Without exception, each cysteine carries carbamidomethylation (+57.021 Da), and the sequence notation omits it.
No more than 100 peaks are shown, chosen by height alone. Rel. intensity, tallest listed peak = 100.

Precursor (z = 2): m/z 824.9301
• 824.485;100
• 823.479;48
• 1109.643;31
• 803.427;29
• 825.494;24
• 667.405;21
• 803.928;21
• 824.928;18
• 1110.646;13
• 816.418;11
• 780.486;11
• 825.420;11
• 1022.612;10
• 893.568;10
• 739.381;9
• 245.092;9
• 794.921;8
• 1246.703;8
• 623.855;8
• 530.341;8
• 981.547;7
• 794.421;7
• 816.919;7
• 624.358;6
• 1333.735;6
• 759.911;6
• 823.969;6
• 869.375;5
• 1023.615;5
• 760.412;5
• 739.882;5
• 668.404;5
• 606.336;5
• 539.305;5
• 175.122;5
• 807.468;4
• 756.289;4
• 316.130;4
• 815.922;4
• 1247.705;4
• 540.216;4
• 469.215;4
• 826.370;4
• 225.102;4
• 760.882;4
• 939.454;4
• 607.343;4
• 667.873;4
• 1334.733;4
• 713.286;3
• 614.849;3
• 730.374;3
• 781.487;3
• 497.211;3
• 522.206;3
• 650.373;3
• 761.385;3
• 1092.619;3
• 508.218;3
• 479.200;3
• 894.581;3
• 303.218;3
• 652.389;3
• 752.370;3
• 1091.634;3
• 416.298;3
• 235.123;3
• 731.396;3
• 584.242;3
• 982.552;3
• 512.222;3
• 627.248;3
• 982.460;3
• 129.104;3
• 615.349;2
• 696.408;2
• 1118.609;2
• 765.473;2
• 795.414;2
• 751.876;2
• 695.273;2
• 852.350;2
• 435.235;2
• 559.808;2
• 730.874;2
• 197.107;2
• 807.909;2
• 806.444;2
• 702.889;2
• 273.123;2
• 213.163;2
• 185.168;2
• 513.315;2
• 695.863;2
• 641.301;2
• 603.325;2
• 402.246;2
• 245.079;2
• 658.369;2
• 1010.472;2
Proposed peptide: (+43.01)-SGGASHSELIHNLRK
Chance of being right: 0.99
Formula: C68H113N25O23
Calculated mass: 1647.8441 Da
Share of listed intensity explained: 38%
Protein: Protein-L-isoaspartate(D-aspartate) O-methyltransferase (PCMT1, P22061)
Residues: 5-19
Fragment matches:
- y3, 416.298
- a6, 512.222
- y4-17, 513.315
- b6-18, 522.206
- y4, 530.341
- b6, 540.216
- y10-18^2+, 614.849
- y10-18^2+ isotope, 615.349
- y10^2+, 623.855
- y10^2+ isotope, 624.358
- b7, 627.248
- y5-17, 650.373
- y11-18^2+, 658.369
- y5, 667.405
- y5 isotope, 668.404
- y12^2+, 702.889
- y13^2+, 731.396
- b14^2+, 751.876
- b8, 756.289
- y14^2+, 759.911
- y14^2+ isotope, 760.412
- y6, 780.486
- y6 isotope, 781.487
- precursor-18^2+, 815.922
- precursor-17^2+, 816.418
- precursor-17^2+ isotope, 816.919
- precursor^2+, 824.928
- b9, 869.375
- y7, 893.568
- b10, 982.460
- y8, 1022.612
- y8 isotope, 1023.615
- y9-18, 1091.634
- y9-17, 1092.619
- y9, 1109.643
- y9 isotope, 1110.646
- y10, 1246.703
- y10 isotope, 1247.705
- y11, 1333.735
- y11 isotope, 1334.733

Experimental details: In terms of species, the sample is from Homo sapiens. Sample conditions: clinical group: histologically normal; time: adult; material: natural killer cells; extract: basic reversed-phase peptide fractionation; method: basic reversed-phase fractionation, LTQ Orbitrap Elite; fraction: 13. The digest was prepared with trypsin. The fragments were produced by HCD.